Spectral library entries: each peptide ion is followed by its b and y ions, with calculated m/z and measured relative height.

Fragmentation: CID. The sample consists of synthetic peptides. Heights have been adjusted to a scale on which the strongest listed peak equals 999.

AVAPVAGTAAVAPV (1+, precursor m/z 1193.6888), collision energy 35
527.3188 ... 20 = y6
667.3774 ... 50 = b8
738.4145 ... 140 = b9
809.4516 ... 170 = b10
908.5200 ... 490 = b11
952.5462 ... 50 = y11
979.5571 ... 999 = b12
1023.5833 ... 20 = y12
1076.6099 ... 20 = b13

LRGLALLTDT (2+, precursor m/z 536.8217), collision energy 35
235.0925 ... 150 = y2
270.1924 ... 20 = b2
336.1401 ... 170 = y3
369.2552 ... 110 = b7++
419.7791 ... 90 = b8++
440.2980 ... 70 = b4
449.2242 ... 220 = y4
477.2926 ... 999 = b9++
480.2797 ... 30 = y9++
511.3351 ... 120 = b5
562.3083 ... 60 = y5
624.4191 ... 470 = b6
633.3454 ... 40 = y6
737.5032 ... 809 = b7
803.4509 ... 20 = y8
838.5509 ... 480 = b8
953.5778 ... 110 = b9

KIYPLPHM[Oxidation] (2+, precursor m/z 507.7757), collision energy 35
166.0532 ... 70 = y1
242.1863 ... 130 = b2
251.6548 ... 20 = b4++
303.1122 ... 80 = y2
305.6545 ... 30 = y5++
308.1969 ... 20 = b5++
356.7232 ... 30 = b6++
387.1862 ... 230 = y6++
400.1649 ... 669 = y3
405.2496 ... 370 = b3
425.2527 ... 320 = b7++
443.7282 ... 40 = y7++
502.3024 ... 10 = b4
513.2490 ... 20 = y4
610.3018 ... 999 = y5
615.3865 ... 380 = b5
712.4392 ... 70 = b6
773.3651 ... 889 = y6
849.4981 ... 180 = b7
886.4492 ... 410 = y7

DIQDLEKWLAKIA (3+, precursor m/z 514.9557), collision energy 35
201.6392 ... 260 = y4++
203.1390 ... 20 = y2
229.1183 ... 130 = b2
258.1812 ... 40 = y5++
331.2340 ... 50 = y3
351.2209 ... 60 = y6++
357.1768 ... 30 = b3
402.2711 ... 480 = y4
415.2683 ... 40 = y7++
421.7163 ... 20 = b7++
472.2038 ... 30 = b4
479.7896 ... 60 = y8++
536.3317 ... 30 = y9++
571.2980 ... 170 = b9++
585.2878 ... 40 = b5
593.8452 ... 180 = y10++
606.8166 ... 20 = b10++
657.8745 ... 999 = y11++
670.8641 ... 20 = b11++
701.4344 ... 70 = y6
714.3304 ... 80 = b6
727.4061 ... 90 = b12++
842.4254 ... 70 = b7
1028.5048 ... 90 = b8

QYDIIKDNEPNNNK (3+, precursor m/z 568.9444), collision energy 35
261.1557 ... 72 = y2
292.1292 ... 29 = b2
293.6508 ... 174 = y5++
375.1987 ... 29 = y3
472.7070 ... 29 = y8++
489.2416 ... 43 = y4
520.2402 ... 29 = b4
536.7545 ... 333 = y9++
560.2695 ... 72 = b9++
586.2944 ... 622 = y5
593.2966 ... 608 = y10++
649.8386 ... 130 = y11++
707.3521 ... 420 = y12++
715.3369 ... 43 = y6
722.8388 ... 999 = b12++
779.8602 ... 58 = b13++
788.8837 ... 29 = y13++
829.3799 ... 58 = y7
944.4068 ... 58 = y8

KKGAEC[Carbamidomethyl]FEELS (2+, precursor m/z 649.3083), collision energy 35
219.1339 ... 10 = y2
257.1972 ... 10 = b2
385.2558 ... 10 = b4
475.7237 ... 30 = b8++
514.2984 ... 50 = b5
540.2449 ... 190 = b9++
596.7870 ... 999 = b10++
674.3290 ... 30 = b6
784.3182 ... 10 = y6
821.3975 ... 40 = b7
950.4400 ... 70 = b8
1079.4827 ... 80 = b9
1169.5143 ... 20 = y10

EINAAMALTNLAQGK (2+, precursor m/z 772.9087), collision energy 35
332.1928 ... 70 = y3
357.1768 ... 46 = b3
403.2299 ... 93 = y4
422.7480 ... 46 = y8++
428.2140 ... 46 = b4
458.2665 ... 70 = y9++
499.2511 ... 70 = b5
516.3140 ... 70 = y5
630.2916 ... 488 = b6
651.8453 ... 70 = y13++
701.3287 ... 139 = b7
731.4046 ... 372 = y7
814.4128 ... 116 = b8
844.4887 ... 256 = y8
915.5258 ... 372 = y9
1029.5034 ... 46 = b10
1046.5663 ... 256 = y10
1117.6034 ... 209 = y11
1142.5874 ... 116 = b11
1188.6405 ... 441 = y12
1213.6245 ... 163 = b12
1302.6835 ... 999 = y13
1341.6831 ... 232 = b13
1398.7046 ... 70 = b14
1415.7675 ... 116 = y14